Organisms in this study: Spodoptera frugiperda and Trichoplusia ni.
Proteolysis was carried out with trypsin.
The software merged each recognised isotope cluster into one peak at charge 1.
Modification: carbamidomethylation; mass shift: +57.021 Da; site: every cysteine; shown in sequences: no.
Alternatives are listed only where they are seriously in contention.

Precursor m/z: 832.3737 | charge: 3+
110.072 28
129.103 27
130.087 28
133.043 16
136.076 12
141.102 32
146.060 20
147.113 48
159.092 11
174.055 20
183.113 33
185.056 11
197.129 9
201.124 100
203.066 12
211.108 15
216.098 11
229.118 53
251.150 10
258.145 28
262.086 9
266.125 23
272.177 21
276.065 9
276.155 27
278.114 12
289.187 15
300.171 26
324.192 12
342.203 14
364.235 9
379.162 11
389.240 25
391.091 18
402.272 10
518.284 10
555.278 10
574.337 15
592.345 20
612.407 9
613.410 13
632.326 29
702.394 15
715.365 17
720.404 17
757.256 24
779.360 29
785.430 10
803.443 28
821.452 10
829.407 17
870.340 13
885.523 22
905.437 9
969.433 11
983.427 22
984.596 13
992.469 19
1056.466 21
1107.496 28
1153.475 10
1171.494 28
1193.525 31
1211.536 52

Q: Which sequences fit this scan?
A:
- EVLLHQTCDDIDSW[Trp->Kynurenin]M[Oxidation]NELEK: 90%

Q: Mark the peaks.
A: 147.113 -> y1 | 276.155 -> y2 | 389.240 -> y3 | 518.284 -> y4 | 632.326 -> y5 | 779.360 -> y6 | 969.433 -> y7 | 1056.466 -> y8 | 1171.494 -> y9 | 229.118 -> b2 | 342.203 -> b3 | 592.345 -> b5 | 720.404 -> b6 | 821.452 -> b7 | 1211.536 -> b10 | 129.103 -> y1-H2O | 130.087 -> y1-NH3 | 258.145 -> y2-H2O | 715.365 -> y6-CH4SO | 905.437 -> y7-CH4SO | 992.469 -> y8-CH4SO | 1107.496 -> y9-CH4SO | 1153.475 -> y9-H2O | 211.108 -> b2-H2O | 324.192 -> b3-H2O | 574.337 -> b5-H2O | 702.394 -> b6-H2O | 803.443 -> b7-H2O | 1193.525 -> b10-H2O | 201.124 -> a2 | 185.056 -> int(DS-H2O) | 203.066 -> int(DS) | 251.150 -> int(LH) | 262.086 -> int(TC) | 266.125 -> int(HQ) | 276.065 -> int(CD) | 278.114 -> int(SW[Trp->Kynurenin]) | 364.235 -> int(LLH) | 391.091 -> int(CDD) | 110.072 -> Imm-H | 133.043 -> Imm-C(cam) | 159.092 -> Imm-W